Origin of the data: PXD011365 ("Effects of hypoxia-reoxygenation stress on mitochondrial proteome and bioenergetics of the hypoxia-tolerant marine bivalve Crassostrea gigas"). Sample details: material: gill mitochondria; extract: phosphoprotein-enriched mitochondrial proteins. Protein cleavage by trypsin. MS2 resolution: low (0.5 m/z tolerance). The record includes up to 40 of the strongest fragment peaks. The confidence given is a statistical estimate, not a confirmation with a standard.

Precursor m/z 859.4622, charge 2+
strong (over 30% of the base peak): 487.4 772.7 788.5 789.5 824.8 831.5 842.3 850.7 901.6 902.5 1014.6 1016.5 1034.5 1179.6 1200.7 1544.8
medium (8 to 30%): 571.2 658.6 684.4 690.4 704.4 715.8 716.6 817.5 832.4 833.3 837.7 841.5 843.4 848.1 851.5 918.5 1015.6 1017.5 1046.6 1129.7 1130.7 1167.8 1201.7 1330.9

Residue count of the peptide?
16 residues in total.

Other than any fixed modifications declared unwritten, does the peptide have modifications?
None to report.

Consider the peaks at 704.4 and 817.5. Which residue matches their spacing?
Peak-to-peak difference 113.1; matches leucine or isoleucine (L/I), residue mass 113.1.

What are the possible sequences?
SSLTEADILSTLPDKK, probability 99%

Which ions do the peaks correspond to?
850.7 -> prec-18^2, 788.5 -> y7, 487.4 -> y4, 901.6 -> y8, 1014.6 -> y9, 1200.7 -> y11, 789.5 -> y7 iso1, 772.7 -> y14^2, 1129.7 -> y10, 1201.7 -> y11 iso1, 571.2 -> b6-18, 1015.6 -> y9 iso1, 817.5 -> b8, 684.4 -> y6-17, 715.8 -> y13^2, 1130.7 -> y10 iso1, 704.4 -> b7

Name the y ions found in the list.
y4, y7, y8, y9, y10, y11, y13 and y14.

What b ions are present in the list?
b7 and b8.